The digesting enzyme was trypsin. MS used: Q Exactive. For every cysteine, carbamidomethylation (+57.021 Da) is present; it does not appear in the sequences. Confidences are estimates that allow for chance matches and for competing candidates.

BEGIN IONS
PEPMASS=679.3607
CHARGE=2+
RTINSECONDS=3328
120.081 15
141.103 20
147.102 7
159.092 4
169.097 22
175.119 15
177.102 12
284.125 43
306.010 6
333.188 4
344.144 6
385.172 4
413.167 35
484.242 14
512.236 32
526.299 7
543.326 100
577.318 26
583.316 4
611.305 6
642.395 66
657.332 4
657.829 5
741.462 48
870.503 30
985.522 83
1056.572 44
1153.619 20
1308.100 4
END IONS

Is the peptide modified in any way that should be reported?
None to report.

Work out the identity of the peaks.
175.119: y1 | 333.188: y3 | 543.326: y5 | 642.395: y6 | 741.462: y7 | 870.503: y8 | 985.522: y9 | 1056.572: y10 | 1153.619: y11 | 577.318: y11++ | 526.299: y5-NH3 | 177.102: a2 | 141.103: int PA-CO | 169.097: int PA | 284.125: int PAD | 344.144: int DEV | 413.167: int PADE | 512.236: int PADEV | 611.305: int PADEVV | 120.081: Imm-F

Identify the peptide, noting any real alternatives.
{"GFPADEVVPLASR": "very strong, 99%"}

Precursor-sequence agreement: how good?
With a calculated m/z of 679.3592, the error comes to +2.3 ppm.

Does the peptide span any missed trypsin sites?
It has none.